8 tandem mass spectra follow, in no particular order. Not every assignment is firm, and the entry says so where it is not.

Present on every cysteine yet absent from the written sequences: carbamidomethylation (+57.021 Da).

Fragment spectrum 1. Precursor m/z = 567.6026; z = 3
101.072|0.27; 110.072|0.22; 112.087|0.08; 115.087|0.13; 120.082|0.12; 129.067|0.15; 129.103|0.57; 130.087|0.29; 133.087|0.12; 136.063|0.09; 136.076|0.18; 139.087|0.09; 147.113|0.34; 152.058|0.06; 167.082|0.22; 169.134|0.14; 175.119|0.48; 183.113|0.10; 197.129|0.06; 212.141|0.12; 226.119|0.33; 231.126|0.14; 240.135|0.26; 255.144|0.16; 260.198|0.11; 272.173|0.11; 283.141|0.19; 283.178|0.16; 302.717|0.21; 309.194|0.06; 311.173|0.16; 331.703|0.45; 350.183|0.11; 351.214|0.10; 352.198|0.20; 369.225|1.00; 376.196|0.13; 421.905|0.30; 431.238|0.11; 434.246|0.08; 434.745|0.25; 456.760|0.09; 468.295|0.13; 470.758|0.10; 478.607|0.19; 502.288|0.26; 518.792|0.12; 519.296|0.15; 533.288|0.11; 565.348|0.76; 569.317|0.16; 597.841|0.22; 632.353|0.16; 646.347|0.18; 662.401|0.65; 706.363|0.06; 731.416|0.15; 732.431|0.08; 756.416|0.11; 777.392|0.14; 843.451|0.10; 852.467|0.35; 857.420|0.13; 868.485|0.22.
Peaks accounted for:
* 175.119 = y1
* 272.173 = y2
* 369.225 = y3
* 468.295 = y4
* 565.348 = y5
* 283.178 = y5 2+
* 662.401 = y6
* 331.703 = y6 2+
* 129.067 = b2
* 255.144 = y2-NH3
* 351.214 = y3-H2O
* 352.198 = y3-NH3
* 731.416 = y7-H3PO4
* 868.485 = y8-H3PO4
* 434.745 = y8-H3PO4 2+
* 597.841 = y11-H3PO4 2+
* 311.173 = b4-H3PO4
* 101.072 = a2
* 169.134 = internal PV-CO
* 197.129 = internal PV
* 110.072 = immonium H
* 112.087 = immonium R-NH3
Rank 1: AGLS[+79.9663]PTKHS[+79.9663]PPVPPR
Confidence in the match: 99%
Modified residues: phosphorylation on S4 and phosphorylation on S9
Mass error: +0.7 ppm
Bond coverage: 7 of 14
Protein: Zinc finger PHD-type domain-containing protein (NCU09388, Q7SCV6)
Position in protein: 718-732
Organism: Neurospora crassa

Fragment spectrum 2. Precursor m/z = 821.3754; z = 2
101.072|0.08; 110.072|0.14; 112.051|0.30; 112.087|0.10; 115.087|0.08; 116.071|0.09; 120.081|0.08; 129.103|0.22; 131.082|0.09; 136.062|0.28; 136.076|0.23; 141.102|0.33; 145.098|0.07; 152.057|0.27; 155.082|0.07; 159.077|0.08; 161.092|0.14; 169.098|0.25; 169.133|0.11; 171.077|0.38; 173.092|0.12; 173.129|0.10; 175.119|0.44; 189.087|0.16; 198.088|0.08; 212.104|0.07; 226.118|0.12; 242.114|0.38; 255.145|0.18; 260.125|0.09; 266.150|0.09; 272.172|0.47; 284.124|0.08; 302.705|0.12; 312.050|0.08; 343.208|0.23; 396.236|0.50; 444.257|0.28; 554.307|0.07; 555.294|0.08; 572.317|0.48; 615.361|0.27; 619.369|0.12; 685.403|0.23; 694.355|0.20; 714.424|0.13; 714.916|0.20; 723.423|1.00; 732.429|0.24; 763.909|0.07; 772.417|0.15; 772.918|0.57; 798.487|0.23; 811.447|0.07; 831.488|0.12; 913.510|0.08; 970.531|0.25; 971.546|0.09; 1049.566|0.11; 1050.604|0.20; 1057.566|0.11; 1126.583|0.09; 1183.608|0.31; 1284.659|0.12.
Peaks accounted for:
* 175.119 = y1
* 272.172 = y2
* 343.208 = y3
* 444.257 = y4
* 572.317 = y5
* 685.403 = y6
* 798.487 = y7
* 913.510 = y8
* 970.531 = y9
* 1057.566 = y10
* 189.087 = b2
* 260.125 = b3
* 255.145 = y2-NH3
* 554.307 = y5-H2O
* 555.294 = y5-NH3
* 1126.583 = y11-H3PO4
* 1183.608 = y12-H3PO4
* 1284.659 = y13-H3PO4
* 171.077 = b2-H2O
* 242.114 = b3-H2O
* 161.092 = a2
* 101.072 = immonium Q
* 112.087 = immonium R-NH3
Rank 1: TSATGS[+79.9663]SGDLIQTAPR
Confidence in the match: 95%
Modified residues: phosphorylation on S6
Mass error: -2.7 ppm
Bond coverage: 12 of 15
Protein: U5 snRNP complex subunit (NCU05797, Q7S5P6)
Position in protein: 32-47
Organism: Neurospora crassa

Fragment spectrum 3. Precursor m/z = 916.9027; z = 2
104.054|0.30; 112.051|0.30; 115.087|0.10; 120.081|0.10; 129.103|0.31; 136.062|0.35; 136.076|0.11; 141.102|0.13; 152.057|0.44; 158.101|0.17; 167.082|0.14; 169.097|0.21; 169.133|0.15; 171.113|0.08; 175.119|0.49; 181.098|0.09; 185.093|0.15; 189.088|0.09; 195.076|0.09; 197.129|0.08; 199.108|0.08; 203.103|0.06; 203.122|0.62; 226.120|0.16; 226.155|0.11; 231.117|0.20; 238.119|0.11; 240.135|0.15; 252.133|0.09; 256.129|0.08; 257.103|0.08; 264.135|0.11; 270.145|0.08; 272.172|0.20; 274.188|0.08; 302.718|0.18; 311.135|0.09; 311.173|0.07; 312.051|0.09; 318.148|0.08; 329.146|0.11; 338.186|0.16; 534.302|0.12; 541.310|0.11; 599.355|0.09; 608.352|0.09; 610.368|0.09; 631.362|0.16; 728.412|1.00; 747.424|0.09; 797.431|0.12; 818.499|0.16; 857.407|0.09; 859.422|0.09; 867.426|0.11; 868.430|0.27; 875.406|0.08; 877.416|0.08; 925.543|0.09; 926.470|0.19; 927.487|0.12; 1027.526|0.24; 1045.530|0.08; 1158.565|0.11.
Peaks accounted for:
* 175.119 = y1
* 338.186 = y2
* 534.302 = y4
* 631.362 = y5
* 728.412 = y6
* 231.117 = b2
* 318.148 = b3
* 797.431 = y7-H3PO4
* 926.470 = y8-H3PO4
* 1027.526 = y9-H3PO4
* 1158.565 = y10-H3PO4
* 203.122 = a2
* 104.054 = immonium M
* 136.076 = immonium Y
Rank 1: MVSTGTMTES[+79.9663]PPPVYR
Confidence in the match: 98%
Modified residues: phosphorylation on S10
Mass error: +1.2 ppm
Bond coverage: 7 of 15
Protein: non-specific serine/threonine protein kinase (stk-38, Q7SBC1)
Position in protein: 564-579
Organism: Neurospora crassa

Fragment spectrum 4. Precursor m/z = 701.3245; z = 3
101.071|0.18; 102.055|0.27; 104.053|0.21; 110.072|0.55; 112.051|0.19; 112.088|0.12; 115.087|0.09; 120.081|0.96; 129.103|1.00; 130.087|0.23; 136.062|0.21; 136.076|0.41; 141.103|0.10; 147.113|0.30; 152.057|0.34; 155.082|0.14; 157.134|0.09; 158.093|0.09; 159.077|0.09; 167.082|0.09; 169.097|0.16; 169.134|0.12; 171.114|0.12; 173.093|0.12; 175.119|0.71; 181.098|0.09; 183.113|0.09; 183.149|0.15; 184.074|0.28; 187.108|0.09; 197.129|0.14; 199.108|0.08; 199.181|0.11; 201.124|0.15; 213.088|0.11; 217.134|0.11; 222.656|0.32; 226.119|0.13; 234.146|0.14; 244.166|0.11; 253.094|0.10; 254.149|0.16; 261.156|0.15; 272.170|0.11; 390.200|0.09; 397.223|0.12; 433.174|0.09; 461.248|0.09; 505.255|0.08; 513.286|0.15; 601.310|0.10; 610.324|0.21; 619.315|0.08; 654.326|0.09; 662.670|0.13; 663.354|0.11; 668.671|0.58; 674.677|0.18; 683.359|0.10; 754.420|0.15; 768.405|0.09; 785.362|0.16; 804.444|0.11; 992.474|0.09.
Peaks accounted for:
* 175.119 = y1
* 222.656 = y3 2+
* 397.223 = y6 2+
* 505.255 = y8 2+
* 610.324 = y10 2+
* 158.093 = y1-NH3
* 992.474 = y8-NH3
* 785.362 = b7-H3PO4
* 433.174 = b7-H2O 2+
* 668.671 = prec-H3PO4 3+
* 102.055 = immonium E
* 104.053 = immonium M
* 112.088 = immonium R-NH3
* 120.081 = immonium F
Rank 1: MPTRTES[+79.9663]PLSEFSDLRR
Confidence in the match: 60%
Other possibilities: MPT[+79.9663]RTESPLSEFSDLRR 15%; MPTRT[+79.9663]ESPLSEFSDLRR 15%
Same sequence; the site is what is uncertain.
Protein: non-specific serine/threonine protein kinase (stk-12, Q7S2I4)
Position in protein: 571-587
Organism: Neurospora crassa

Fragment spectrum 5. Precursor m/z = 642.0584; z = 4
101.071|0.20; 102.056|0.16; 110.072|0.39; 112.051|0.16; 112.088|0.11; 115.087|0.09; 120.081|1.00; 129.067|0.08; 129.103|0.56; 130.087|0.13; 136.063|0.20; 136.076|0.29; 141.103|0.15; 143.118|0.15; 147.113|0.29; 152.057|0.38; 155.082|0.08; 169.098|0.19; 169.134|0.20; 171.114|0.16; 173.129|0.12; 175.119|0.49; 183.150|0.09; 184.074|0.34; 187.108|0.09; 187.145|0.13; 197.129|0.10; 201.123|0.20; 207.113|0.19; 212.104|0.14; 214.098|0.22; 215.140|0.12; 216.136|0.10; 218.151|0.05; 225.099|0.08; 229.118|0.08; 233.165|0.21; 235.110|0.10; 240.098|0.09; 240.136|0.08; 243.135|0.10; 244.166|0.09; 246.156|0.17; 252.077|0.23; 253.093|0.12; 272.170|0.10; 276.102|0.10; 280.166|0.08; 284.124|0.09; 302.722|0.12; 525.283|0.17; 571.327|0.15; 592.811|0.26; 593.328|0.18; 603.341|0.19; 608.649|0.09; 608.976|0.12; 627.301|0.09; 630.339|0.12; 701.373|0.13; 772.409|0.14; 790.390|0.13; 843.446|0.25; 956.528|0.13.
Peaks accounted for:
* 175.119 = y1
* 246.156 = y2
* 630.339 = y6
* 701.373 = y7
* 772.409 = y8
* 843.446 = y9
* 956.528 = y10
* 101.071 = immonium Q
* 110.072 = immonium H
* 112.088 = immonium R-NH3
Rank 1: ANT[+79.9663]ISHVDTTTM[+15.9949]QLIAAANAQAAR
Confidence in the match: 40%
Other possibilities: ANTIS[+79.9663]HVDTTTM[+15.9949]QLIAAANAQAAR 30%; ANTISHVDT[+79.9663]TTM[+15.9949]QLIAAANAQAAR 10%; ANTISHVDTT[+79.9663]TM[+15.9949]QLIAAANAQAAR 5%
Same sequence; the site is what is uncertain.
Protein: C2H2 transcription factor (NCU09496, Q7S009)
Position in protein: 169-192
Organism: Neurospora crassa

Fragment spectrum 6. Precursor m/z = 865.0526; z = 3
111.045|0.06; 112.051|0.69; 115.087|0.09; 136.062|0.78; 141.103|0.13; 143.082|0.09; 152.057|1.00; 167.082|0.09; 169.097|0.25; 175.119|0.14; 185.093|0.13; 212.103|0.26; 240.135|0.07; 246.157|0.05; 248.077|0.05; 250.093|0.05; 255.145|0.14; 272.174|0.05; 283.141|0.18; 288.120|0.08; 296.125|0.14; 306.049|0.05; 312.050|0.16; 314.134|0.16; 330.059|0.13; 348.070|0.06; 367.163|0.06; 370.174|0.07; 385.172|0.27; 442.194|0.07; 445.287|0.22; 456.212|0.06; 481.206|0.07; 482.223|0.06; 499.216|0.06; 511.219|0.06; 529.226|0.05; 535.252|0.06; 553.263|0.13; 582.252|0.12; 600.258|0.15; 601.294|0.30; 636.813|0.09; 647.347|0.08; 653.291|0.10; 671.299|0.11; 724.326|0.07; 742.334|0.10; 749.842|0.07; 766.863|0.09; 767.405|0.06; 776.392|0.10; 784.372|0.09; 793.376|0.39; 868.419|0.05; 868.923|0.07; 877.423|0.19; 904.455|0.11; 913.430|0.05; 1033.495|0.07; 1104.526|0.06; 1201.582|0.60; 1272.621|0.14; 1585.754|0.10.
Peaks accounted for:
* 175.119 = y1
* 246.157 = y2
* 445.287 = y4
* 647.347 = y6
* 776.392 = y7
* 904.455 = y8
* 1033.495 = y9
* 1104.526 = y10
* 1201.582 = y11
* 601.294 = y11 2+
* 1272.621 = y12
* 636.813 = y12 2+
* 1585.754 = y15
* 793.376 = y15 2+
* 877.423 = y17 2+
* 143.082 = b2
* 784.372 = y15-H2O 2+
* 868.419 = y17-H2O 2+
* 212.103 = b3-H3PO4
* 283.141 = b4-H3PO4
* 370.174 = b5-H3PO4
* 499.216 = b6-H3PO4
* 600.258 = b7-H3PO4
* 671.299 = b8-H3PO4
* 742.334 = b9-H3PO4
* 115.087 = a2
* 141.103 = internal AP-CO
* 167.082 = internal PS-H2O
* 169.097 = internal AP
* 185.093 = internal PS
* 240.135 = internal AAP
* 288.120 = internal ASE
* 296.125 = internal PSE-H2O
* 314.134 = internal PSE
* 385.172 = internal APSE
* 482.223 = internal PAPSE
* 553.263 = internal PAPSEA
* 868.923 = y17-H2O 2+ iso1
Rank 1: AAS[+79.9663]ASETAAPAPSEAPAEQESDKAAR
Confidence in the match: 50%
Other possibilities: AASAS[+79.9663]ETAAPAPSEAPAEQESDKAAR 30%; AASASET[+79.9663]AAPAPSEAPAEQESDKAAR 20%
Same sequence; the site is what is uncertain.
Protein: PWWP domain-containing protein (crf4-3, Q7SH45)
Position in protein: 52-77
Organism: Neurospora crassa

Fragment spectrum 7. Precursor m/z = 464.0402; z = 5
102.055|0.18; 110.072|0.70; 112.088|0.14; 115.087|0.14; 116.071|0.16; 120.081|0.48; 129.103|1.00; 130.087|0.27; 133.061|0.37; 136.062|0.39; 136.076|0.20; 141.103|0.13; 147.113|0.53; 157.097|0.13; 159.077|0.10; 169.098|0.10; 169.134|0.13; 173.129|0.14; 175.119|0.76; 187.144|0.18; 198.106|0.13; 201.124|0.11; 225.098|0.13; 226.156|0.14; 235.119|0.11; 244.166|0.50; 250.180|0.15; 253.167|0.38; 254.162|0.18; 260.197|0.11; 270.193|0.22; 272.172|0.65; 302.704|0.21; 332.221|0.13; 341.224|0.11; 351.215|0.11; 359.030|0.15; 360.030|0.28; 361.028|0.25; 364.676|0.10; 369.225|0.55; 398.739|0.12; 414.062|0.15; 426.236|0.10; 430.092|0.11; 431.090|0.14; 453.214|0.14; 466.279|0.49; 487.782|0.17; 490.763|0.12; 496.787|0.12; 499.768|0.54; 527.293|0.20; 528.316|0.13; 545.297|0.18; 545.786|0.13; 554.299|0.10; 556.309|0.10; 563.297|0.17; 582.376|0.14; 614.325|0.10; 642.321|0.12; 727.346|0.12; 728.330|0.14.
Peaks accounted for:
* 175.119 = y1
* 272.172 = y2
* 369.225 = y3
* 466.279 = y4
* 270.193 = b2
* 582.376 = b5
* 341.224 = b6 2+
* 398.739 = b7 2+
* 499.768 = b9 2+
* 556.309 = b10 2+
* 254.162 = y2-H2O
* 351.215 = y3-H2O
* 496.787 = y9-H3PO4 2+
* 554.299 = y10-H3PO4 2+
* 253.167 = b2-NH3
* 332.221 = b6-H2O 2+
* 490.763 = b9-H2O 2+
* 112.088 = immonium R-NH3
Rank 1: IRPSKVDSDLDSIRST[+79.9663]PPPR
Confidence in the match: 50%
Other possibilities: IRPSKVDSDLDS[+79.9663]IRSTPPPR 35%; IRPSKVDSDLDSIRS[+79.9663]TPPPR 15%
Same sequence; the site is what is uncertain.
Protein: INO80 chromatin remodeling complex (NCU01362, Q1K6N4)
Position in protein: 393-412
Organism: Neurospora crassa

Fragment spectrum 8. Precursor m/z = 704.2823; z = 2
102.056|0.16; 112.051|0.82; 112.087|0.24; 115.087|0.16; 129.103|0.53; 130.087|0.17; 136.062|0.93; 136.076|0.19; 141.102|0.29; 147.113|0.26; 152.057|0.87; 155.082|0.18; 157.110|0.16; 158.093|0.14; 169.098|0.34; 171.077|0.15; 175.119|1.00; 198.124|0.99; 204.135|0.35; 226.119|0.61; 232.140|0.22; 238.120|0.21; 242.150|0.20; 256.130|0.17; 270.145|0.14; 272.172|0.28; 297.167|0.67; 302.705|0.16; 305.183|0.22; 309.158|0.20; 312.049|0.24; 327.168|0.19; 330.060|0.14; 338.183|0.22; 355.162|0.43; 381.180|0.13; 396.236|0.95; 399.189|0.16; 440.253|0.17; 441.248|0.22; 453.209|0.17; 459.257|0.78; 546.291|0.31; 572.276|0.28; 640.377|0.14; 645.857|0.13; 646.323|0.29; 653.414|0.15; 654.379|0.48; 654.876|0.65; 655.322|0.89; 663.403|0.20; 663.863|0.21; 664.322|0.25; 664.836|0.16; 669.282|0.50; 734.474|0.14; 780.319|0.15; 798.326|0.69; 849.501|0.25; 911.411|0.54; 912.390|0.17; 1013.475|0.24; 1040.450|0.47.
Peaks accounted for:
* 175.119 = y1
* 453.209 = y3
* 669.282 = y5
* 798.326 = y6
* 911.411 = y7
* 1040.450 = y8
* 157.110 = y1-H2O
* 158.093 = y1-NH3
* 780.319 = y6-H2O
* 171.077 = b2-H3PO4
* 270.145 = b3-H3PO4
* 399.189 = b4-H3PO4
* 102.056 = immonium E
* 112.087 = immonium R-NH3
* 136.076 = immonium Y
Rank 1: TS[+79.9663]VEIESEYDR
Confidence in the match: 75%
Other possibilities: T[+79.9663]SVEIESEYDR 15%
Same sequence; the site is what is uncertain.
Protein: Smr domain-containing protein (NCU00303, Q7RZR1)
Position in protein: 17-27
Organism: Neurospora crassa

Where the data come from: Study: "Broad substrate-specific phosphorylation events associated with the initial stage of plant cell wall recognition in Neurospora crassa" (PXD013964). This one is from Neurospora crassa. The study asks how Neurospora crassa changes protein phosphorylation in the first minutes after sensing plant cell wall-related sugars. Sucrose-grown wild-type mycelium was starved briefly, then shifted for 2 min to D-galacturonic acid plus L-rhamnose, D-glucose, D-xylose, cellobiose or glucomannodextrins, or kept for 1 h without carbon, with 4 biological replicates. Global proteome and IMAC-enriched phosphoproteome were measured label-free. Mycelia lysed, reduced, alkylated, trypsin digested, C18 desalted; 200 µg peptides enriched for phosphopeptides by Fe3+-NTA IMAC; label-free LC-MS/MS on Q Exactive (HF) for global and phospho-proteome. Digestion enzyme: trypsin.